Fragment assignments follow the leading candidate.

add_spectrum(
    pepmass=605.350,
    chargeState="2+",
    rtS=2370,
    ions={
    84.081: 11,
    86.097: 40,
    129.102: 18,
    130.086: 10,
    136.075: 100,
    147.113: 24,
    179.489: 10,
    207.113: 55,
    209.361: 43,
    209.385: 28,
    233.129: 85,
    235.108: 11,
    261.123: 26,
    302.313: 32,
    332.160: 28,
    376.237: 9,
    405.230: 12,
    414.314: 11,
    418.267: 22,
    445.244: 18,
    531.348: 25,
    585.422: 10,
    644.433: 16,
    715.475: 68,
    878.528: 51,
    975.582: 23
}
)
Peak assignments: 147.113 is y1 +K, 418.267 is y4 +GTL, 531.348 is y5 +I, 644.433 is y6 +I, 715.475 is y7 +A, 878.528 is y8 +Y, 975.582 is y9 +P, 235.108 is b2 +YA, 332.160 is b3 +P, 129.102 is y1-H2O, 130.086 is y1-NH3, 207.113 is a2, 233.129 is internal-PY-CO, 261.123 is internal-PY, 445.244 is internal-PYAI, 84.081 is immonium K-NH3, 86.097 is immonium L/I, 136.075 is immonium Y
Putative peptide: YAPYAIIGTLK - 99%
Chemical formula: C59H92N12O15
Share of listed intensity explained: 80%
Observed mass: 1208.685 Da
Order taken from the database: Y1-A2, G8-L10

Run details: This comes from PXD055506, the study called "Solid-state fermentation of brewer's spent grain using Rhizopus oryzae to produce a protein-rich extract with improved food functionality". Species in the dataset: Hordeum vulgare and Rhizopus arrhizus. The sample: treatment: solid-state fermentation with Rhizopus oryzae; material: brewer's spent grain. Digestion was done with trypsin. Acquisition: HCD on Q Exactive HF.